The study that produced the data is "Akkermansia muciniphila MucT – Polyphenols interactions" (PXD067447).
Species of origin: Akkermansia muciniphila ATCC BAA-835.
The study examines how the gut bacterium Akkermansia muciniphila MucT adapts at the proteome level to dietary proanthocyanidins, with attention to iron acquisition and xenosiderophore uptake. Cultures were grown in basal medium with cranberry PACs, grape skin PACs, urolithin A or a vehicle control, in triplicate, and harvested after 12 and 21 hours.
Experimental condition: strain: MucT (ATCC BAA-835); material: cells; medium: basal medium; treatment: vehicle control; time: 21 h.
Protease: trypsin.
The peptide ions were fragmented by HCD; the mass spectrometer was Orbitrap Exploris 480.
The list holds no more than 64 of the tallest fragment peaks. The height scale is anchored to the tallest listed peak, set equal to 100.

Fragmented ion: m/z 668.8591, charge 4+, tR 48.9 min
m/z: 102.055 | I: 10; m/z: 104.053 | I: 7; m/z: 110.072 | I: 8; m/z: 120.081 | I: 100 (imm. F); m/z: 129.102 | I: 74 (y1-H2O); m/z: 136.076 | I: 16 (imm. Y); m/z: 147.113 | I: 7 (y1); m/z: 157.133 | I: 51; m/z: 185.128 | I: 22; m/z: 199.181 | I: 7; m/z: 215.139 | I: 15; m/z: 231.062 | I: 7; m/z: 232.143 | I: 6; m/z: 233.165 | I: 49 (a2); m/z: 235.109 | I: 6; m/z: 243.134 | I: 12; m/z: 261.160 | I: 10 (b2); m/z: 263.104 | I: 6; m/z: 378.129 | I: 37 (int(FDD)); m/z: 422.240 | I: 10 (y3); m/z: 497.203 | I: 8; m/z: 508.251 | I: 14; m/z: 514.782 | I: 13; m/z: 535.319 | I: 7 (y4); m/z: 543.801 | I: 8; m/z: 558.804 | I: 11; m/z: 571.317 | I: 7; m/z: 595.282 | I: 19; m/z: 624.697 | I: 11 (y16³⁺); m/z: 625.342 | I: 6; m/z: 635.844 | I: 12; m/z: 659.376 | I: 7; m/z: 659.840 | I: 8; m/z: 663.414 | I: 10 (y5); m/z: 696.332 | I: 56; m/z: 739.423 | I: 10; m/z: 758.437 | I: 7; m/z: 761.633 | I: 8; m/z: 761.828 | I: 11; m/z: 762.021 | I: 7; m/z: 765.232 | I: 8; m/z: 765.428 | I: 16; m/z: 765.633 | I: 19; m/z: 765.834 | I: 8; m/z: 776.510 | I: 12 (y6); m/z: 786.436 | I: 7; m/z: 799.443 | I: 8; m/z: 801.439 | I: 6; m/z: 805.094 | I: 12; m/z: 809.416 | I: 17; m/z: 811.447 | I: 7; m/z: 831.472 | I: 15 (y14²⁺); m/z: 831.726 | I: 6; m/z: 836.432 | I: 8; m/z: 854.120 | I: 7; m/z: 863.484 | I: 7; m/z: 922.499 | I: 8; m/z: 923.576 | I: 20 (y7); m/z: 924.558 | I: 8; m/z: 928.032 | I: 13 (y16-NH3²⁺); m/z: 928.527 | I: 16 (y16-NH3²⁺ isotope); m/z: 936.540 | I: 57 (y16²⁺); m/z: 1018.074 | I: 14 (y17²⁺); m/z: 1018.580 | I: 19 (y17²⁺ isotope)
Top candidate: LFDDFYPLKDNGPNIFIKIFQK (90%)
Mods: none; Formula: C130H190N28O33; Monoisotopic mass: 2671.4050 Da; Precursor error: +0.9 ppm; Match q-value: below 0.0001; Organism: Akkermansia muciniphila; Observed mass: 2671.407 Da; Order taken from the database: L1-F2, D3-F5, P7-L8, K9-I15, F20-Q21